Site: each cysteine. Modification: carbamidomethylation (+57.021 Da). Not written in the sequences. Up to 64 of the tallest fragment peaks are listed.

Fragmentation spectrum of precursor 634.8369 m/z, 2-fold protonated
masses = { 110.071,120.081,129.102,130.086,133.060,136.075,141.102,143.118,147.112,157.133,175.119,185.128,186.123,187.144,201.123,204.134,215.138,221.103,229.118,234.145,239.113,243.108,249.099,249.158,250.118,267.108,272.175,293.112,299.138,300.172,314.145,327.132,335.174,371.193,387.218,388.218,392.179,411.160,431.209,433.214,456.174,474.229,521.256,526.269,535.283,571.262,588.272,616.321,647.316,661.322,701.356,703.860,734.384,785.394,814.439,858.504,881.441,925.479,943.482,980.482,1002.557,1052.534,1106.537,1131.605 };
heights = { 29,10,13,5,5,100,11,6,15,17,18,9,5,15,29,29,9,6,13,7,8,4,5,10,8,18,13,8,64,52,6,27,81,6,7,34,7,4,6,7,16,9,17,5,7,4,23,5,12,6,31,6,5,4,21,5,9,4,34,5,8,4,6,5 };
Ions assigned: 147.11 y_1; 234.15 y_2; 388.22 y_4; 535.28 y_5; 858.50 y_8; 1002.56 y_10; 1131.61 y_11; 267.11 b_2; 411.16 b_4; 734.38 b_7; 881.44 b_8; 129.10 y_1-H2O; 130.09 y_1-NH3; 371.19 y_4-NH3; 249.10 b_2-H2O; 239.11 a_2; 110.07 imm(H); 120.08 imm(F)
Leading candidate: HEGSPLLFPGSK
Reliability: secure, 99%
Calculated monoisotopic mass: 1267.6561 Da; Error: +2.5 ppm; Backbone bonds with an ion: 7 of 11; Measured neutral mass: 1267.659 Da; Order taken from the database: G3-S4, P5-L7, P9-G10

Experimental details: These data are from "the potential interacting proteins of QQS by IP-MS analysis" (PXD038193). The biological material was derived from Arabidopsis thaliana. Sample details: material: anthers; time: flower stage 12-15; genotype: QQS overexpression (35S:QQS-GFP); extract: anti-GFP immunoprecipitation. enzyme=trypsin. MS2 spectra: HCD, acquired on LTQ.